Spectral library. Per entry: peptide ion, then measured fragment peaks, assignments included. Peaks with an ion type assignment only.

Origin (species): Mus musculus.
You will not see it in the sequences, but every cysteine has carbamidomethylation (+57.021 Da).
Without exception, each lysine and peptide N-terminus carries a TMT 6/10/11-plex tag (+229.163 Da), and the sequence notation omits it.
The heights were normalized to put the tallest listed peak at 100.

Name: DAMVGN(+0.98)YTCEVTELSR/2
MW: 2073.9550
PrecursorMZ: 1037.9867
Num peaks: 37
133.044 17 imm C(cam)
136.076 55 imm Y
158.093 14 y1-NH3
175.120 40 y1
183.113 8 internal VT-H2O
201.124 13 internal VT
213.088 8 internal TE-H2O
230.171 67 intact tag
231.098 19 internal TE
245.125 15 y2-NH3
262.086 16 internal TC
262.152 13 y2
272.125 9 internal VGN(+0.98)
290.081 20 internal CE
345.198 100 b1
375.236 29 y3
388.241 48 a2
389.150 11 internal CEV
391.130 12 internal TCE
416.235 94 b2
504.280 8 y4
519.281 29 a3
547.276 89 b3
605.327 11 y5
618.350 12 a4
646.345 33 b4
703.368 15 b5
704.398 19 y6
818.394 84 b6
981.458 21 b7
993.470 8 y8
1064.496 10 b8-H2O
1082.507 11 b8
1257.582 41 y10
1429.631 17 y12
1528.696 9 y13
1730.778 11 y15
Estimated probability: 99%